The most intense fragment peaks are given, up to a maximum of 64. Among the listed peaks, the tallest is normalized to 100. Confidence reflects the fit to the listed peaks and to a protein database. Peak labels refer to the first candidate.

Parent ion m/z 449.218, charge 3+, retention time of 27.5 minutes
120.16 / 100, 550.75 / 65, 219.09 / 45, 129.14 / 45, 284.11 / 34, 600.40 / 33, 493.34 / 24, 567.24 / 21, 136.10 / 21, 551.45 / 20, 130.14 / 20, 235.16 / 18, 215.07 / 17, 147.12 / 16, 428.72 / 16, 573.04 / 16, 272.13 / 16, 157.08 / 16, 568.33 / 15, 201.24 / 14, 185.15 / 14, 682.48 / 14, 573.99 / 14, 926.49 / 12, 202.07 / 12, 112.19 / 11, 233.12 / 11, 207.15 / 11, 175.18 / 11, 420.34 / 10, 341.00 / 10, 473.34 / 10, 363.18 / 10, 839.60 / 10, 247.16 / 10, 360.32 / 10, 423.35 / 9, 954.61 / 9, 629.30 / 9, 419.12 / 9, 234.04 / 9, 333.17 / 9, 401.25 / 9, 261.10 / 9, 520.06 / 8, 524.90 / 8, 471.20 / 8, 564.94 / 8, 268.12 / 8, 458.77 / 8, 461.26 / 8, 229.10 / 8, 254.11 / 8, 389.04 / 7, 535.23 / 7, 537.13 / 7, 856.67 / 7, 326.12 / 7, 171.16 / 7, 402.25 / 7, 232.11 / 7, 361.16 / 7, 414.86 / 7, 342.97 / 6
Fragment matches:
y1-H2O	129.14
immonium Y	136.10
y1	147.12
b2-NH3	185.15
y5^2+	284.11
y3	333.17
y7^2+	423.35
y8^2+	458.77
y5	567.24
y10^2+	573.04
b11^2+	600.40
y6	682.48
Candidate peptides:
1) NSDLAYDPHVSK [0.99]
PTMs: none
Formula: C58H88N16O21
Explained intensity: 25%
Bond coverage: 7 of 11
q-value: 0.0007
Measured neutral mass: 1344.632 Da
Residues whose order the peaks leave open: N1-S2, D3-L4, P8-H9, V10-S11

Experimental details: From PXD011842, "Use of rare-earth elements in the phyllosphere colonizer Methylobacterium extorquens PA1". Taxonomy: Methylorubrum extorquens PA1. Proteolytic enzyme: trypsin. Fragmentation was carried out by HCD, with Orbitrap Fusion as the instrument. Fragment m/z values are accurate only to about 0.5.